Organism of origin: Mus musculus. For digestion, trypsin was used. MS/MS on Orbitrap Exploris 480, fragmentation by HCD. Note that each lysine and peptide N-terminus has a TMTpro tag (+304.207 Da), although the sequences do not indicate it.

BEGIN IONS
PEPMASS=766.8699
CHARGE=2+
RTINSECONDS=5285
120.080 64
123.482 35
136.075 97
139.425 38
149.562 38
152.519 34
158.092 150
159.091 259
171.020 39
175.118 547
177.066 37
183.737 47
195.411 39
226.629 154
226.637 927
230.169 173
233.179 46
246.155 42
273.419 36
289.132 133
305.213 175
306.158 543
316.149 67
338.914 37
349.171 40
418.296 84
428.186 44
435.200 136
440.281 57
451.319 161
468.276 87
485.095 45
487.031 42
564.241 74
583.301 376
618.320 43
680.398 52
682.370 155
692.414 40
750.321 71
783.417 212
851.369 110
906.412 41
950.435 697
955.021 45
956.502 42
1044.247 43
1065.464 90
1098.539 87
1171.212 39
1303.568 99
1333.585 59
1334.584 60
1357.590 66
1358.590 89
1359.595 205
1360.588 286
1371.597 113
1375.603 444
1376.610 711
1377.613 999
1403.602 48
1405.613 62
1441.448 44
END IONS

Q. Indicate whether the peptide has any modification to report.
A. Negative.

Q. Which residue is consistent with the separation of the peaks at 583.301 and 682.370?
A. A difference of 99.069 is observed; it matches valine (V), residue mass 99.068.

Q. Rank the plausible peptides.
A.
  YDVTWEEMR | almost certain, 99%

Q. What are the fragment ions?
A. y7 (950.44), y1 (175.12), y2 (306.16), b2 (583.30), imm W (159.09), b4 (783.42), tag ion (305.21), b3 (682.37), y1-NH3 (158.09), y3 (435.20), y2-NH3 (289.13), y6 (851.37), imm Y (136.08), y8 (1065.46), b1 (468.28), b6 (1098.54), y4 (564.24), y5 (750.32), int DVT (316.15), a1 (440.28)

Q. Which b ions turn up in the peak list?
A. b1, b2, b3, b4 and b6.

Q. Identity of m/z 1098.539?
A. m/z 1098.539 is assigned as b6, that is, the first 6 residues (YDVTWE), charge 1+.

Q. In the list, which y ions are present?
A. y1, y2, y3, y4, y5, y6, y7 and y8.